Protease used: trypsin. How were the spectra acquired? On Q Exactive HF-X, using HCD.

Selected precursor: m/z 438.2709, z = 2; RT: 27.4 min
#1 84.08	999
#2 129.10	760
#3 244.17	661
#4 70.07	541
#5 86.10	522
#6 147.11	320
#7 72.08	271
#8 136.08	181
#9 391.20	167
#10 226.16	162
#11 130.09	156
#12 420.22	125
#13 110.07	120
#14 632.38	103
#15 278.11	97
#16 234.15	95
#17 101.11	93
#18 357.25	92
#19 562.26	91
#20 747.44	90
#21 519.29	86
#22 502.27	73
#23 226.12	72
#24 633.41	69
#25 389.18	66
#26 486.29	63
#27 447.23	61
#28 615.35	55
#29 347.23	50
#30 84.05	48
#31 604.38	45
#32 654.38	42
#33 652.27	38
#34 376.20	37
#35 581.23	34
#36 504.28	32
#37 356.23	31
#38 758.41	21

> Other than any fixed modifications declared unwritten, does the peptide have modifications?
Modifications to report: none.

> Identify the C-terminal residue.
Residue: lysine (K).

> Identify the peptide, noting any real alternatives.
KNYILPK
Estimated confidence: confident
Other contenders: nothing close

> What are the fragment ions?
70.07  Imm-P
84.08  Imm-K-NH3
86.10  Imm-L/I
101.11  a1
129.10  y1-H2O
130.09  y1-NH3
136.08  Imm-Y
147.11  y1
226.12  b2-NH3
226.16  y2-H2O
244.17  y2
278.11  int(NY)
357.25  y3
389.18  b3-NH3
391.20  int(NYI)
502.27  b4-NH3
504.28  int(NYIL)
519.29  b4
604.38  a5
615.35  b5-NH3
632.38  b5
747.44  y6

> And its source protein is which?
Major facilitator superfamily domain-containing protein, putative (PF3D7_0916000, Q8I2Z2), residues 554 to 560 (other genes whose proteins hold it: 1).